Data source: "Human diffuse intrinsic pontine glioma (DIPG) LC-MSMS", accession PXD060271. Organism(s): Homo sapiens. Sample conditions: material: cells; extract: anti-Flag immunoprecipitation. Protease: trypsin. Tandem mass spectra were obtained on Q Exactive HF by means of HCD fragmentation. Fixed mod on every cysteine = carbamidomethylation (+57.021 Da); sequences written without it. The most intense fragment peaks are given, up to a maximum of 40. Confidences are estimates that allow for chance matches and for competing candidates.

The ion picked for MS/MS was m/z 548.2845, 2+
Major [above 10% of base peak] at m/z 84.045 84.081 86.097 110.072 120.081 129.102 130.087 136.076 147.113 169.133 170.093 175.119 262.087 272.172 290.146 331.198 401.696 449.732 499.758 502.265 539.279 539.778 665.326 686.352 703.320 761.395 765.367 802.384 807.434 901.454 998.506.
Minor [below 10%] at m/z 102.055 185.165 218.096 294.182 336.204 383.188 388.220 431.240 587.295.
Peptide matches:
* PPVHYNGPSK	0.99
Modifications: none
Molecular formula: C50H74N14O14
Monoisotopic mass: 1094.5509 Da
Mass error: +3.2 ppm
Bonds covered: 8 of 9
Species: Homo sapiens
Measured neutral mass: 1094.554 Da
Residues the ladder does not order: P8-S9
Peak identities:
mz,ion
147.113,y1 +K
331.198,y3 +PS
388.220,y4 +G
502.265,y5 +N
665.326,y6 +Y
802.384,y7 +H
401.696,y7²⁺
901.454,y8 +V
998.506,y9 +P
499.758,y9²⁺
294.182,b3 +PPV
431.240,b4 +H
765.367,b7 +YNG
383.188,b7²⁺
129.102,y1-H2O
130.087,y1-NH3
539.279,p-H2O²⁺
84.081,imm(K-NH3)
110.072,imm(H)
136.076,imm(Y)
539.778,p-H2O²⁺ M+1